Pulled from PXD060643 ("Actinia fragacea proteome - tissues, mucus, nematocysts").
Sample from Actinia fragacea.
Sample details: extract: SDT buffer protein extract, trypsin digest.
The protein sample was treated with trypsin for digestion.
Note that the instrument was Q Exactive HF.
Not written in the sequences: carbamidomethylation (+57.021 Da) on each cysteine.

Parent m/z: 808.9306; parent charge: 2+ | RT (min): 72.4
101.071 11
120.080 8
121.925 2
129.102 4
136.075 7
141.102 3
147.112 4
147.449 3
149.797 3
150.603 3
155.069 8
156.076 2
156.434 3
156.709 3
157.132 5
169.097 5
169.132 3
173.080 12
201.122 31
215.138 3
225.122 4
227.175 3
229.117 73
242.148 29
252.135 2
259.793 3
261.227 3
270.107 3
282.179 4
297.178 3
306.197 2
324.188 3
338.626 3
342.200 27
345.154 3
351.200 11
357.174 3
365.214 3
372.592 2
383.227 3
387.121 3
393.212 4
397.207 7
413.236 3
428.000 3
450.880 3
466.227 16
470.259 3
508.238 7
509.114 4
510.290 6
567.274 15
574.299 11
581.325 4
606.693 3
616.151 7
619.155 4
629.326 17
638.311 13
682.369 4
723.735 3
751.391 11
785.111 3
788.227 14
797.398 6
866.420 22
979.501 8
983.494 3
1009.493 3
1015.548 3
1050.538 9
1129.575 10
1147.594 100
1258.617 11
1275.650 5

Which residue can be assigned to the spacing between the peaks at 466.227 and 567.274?
A gap of 101.047 fits threonine (T), residue mass 101.048.

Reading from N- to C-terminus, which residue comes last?
It is lysine (K).

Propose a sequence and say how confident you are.
DLIQPAIDLATN[+0.9840]GFK
Estimated probability: 99%

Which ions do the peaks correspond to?
* 147.112 = y1 +K
* 351.200 = y3 +GF
* 466.227 = y4 +N[+0.9840]
* 567.274 = y5 +T
* 638.311 = y6 +A
* 751.391 = y7 +L
* 866.420 = y8 +D
* 979.501 = y9 +I
* 1050.538 = y10 +A
* 1147.594 = y11 +P
* 574.299 = y11²⁺
* 1275.650 = y12 +Q
* 229.117 = b2 +DL
* 342.200 = b3 +I
* 470.259 = b4 +Q
* 129.102 = y1-H2O
* 1129.575 = y11-H2O
* 1258.617 = y12-NH3
* 629.326 = y12-H2O²⁺
* 324.188 = b3-H2O
* 201.122 = a2
* 141.102 = PA-CO internal
* 169.097 = PA internal
* 227.175 = LI internal
* 242.148 = IQ internal
* 282.179 = PAI internal
* 397.207 = PAID internal
* 413.236 = AIDL internal
* 510.290 = PAIDL internal
* 581.325 = PAIDLA internal
* 101.071 = imm Q
* 120.080 = imm F

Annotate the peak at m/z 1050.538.
The peak at m/z 1050.538 belongs to y10, i.e. the last 10 residues (AIDLATNGFK), charge 1+.

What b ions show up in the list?
b2, b3 and b4.